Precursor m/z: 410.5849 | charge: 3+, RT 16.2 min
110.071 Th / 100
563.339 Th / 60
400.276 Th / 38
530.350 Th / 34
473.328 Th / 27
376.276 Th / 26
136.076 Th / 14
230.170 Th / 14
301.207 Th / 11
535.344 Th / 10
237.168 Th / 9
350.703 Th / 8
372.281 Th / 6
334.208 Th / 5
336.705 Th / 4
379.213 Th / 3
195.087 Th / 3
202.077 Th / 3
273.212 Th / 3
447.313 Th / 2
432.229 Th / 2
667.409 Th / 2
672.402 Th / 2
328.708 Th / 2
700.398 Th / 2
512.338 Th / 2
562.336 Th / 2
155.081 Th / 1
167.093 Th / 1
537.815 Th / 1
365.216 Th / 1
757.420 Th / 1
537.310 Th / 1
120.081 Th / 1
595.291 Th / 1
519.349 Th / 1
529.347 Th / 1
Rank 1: (+229.16)-AVYHGPK(+229.16)
Conf.: confident
Modified residues: a TMT 6/10/11-plex tag on the N-terminus and a TMT 6/10/11-plex tag on K7
Formula: C52[13C]8H94N12[15N]2O13
Calculated mass: 1228.7334 Da
Intensity explained: 94%
Bond coverage: 6 of 6
Observed mass: 1228.733 Da
Peptide ends: one end was not made by the enzyme
What each peak is: {"110.071": "imm(H)", "563.339": "b3", "400.276": "b2", "530.350": "y3", "473.328": "y2", "376.276": "y1", "136.076": "imm(Y)", "230.170": "cleaved tag", "301.207": "b1", "535.344": "a3", "237.168": "y2^2+", "350.703": "b4^2+", "372.281": "a2", "334.208": "y4^2+", "379.213": "b5^2+", "195.087": "int HG", "273.212": "a1", "667.409": "y4", "672.402": "a4", "700.398": "b4", "512.338": "y3-18", "155.081": "int GP", "167.093": "int HG-28", "757.420": "b5"}

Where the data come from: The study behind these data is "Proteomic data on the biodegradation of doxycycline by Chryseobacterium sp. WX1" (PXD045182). Origin (species): Chryseobacterium sp. P567. The enzyme used for digestion was trypsin. Tandem mass spectra were obtained on Orbitrap Exploris 480 by means of HCD fragmentation.